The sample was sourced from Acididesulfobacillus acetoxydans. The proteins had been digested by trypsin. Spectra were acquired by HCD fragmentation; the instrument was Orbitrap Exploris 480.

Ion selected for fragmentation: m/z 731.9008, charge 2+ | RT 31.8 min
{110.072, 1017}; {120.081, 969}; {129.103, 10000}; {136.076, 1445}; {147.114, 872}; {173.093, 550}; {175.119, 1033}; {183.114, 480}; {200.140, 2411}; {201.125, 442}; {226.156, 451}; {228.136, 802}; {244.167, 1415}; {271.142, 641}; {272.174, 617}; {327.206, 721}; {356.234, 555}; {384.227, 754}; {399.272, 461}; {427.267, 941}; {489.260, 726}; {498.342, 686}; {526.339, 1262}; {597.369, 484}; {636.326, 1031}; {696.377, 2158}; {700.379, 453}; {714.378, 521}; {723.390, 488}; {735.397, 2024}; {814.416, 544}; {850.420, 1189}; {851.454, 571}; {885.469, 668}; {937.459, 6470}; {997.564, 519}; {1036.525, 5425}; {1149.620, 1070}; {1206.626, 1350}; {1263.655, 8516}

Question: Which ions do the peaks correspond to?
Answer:
mz,ion
175.119,y1 +R
489.260,y4 +GAW
636.326,y5 +F
735.397,y6 +V
850.420,y7 +D
937.459,y8 +S
1036.525,y9 +V
1149.620,y10 +L
1206.626,y11 +G
1263.655,y12 +G
696.377,y13++ +K
200.140,b2 +AK
427.267,b5 +GGL
526.339,b6 +V
183.114,b2-NH3
399.272,a5
498.342,a6
723.390,parent-NH3++
228.136,internal GGL
327.206,internal GGLV
356.234,internal KGGL
120.081,immonium F

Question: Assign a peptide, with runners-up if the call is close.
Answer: AKGGLVSDVFGAWR [almost certain]

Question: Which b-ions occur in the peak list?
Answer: b2, b5 and b6.

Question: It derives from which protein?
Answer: Protein FixC (DEACI_2543, A0A8S0VXG4), residues 414 to 427.

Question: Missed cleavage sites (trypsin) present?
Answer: Cleavage was missed after K2, for a total of 1.

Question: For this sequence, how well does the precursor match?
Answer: The deviation from the calculated m/z of 731.8937 is +9.7 ppm.